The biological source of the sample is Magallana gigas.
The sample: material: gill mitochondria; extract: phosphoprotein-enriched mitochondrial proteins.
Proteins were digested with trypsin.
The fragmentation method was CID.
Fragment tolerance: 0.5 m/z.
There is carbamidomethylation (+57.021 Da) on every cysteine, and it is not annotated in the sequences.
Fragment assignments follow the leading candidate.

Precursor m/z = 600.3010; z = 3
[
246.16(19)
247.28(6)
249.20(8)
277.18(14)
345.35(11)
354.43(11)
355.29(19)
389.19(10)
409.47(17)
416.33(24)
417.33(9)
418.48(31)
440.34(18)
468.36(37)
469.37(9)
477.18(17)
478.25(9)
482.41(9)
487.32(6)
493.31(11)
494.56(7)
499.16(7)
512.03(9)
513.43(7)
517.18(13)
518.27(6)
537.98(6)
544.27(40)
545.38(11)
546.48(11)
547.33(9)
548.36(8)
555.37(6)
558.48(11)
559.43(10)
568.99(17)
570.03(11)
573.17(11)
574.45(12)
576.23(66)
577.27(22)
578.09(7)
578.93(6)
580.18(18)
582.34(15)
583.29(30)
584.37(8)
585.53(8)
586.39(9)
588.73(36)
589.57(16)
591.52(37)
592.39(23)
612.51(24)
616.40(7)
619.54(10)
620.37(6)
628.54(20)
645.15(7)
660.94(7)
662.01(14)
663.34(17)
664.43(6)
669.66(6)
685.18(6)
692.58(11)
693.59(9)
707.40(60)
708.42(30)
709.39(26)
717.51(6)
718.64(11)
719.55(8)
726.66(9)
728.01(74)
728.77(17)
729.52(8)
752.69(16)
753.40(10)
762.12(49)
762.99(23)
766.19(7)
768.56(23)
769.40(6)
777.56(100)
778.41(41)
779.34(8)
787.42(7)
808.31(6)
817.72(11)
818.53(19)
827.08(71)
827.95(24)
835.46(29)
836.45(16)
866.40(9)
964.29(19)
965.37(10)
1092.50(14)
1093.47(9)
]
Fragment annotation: y2 = 246.16, a2 = 249.20, b2 = 277.18, y3 = 345.35, y6 2+ = 354.43, y4 = 416.33, y4 isotope = 417.33, b8 2+ or y7 2+ = 418.48, b4 = 477.18, y5 = 544.27, y5 isotope = 545.38, y10 2+ = 568.99, b5 = 576.23, b5 isotope = 577.27, y11 2+ = 612.51, b11 2+ = 628.54, y12 2+ = 662.01, b6 = 663.34, b6 isotope = 664.43, b12 2+ = 692.58, y6 = 707.40, y6 isotope = 708.42, y13-H2O 2+ = 717.51, y13 2+ = 726.66, b13 2+ = 728.01, y14 2+ = 762.12, b14 2+ = 777.56, b15 2+ = 827.08, y7 or b8 = 835.46, b9 or y8 = 964.29, b10 = 1092.50, b10 isotope = 1093.47
Call: YLAEVSDGEQYQAVVK
Match confidence: 99%
Other candidates: none in contention
Calculated mass: 1797.8785 Da | Mass error: +1.5 ppm | Share of listed intensity explained: 50% | Cleavages seen: 11 of 15 | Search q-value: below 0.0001 | Residues whose order the peaks leave open: Y1-L2, D7-Q10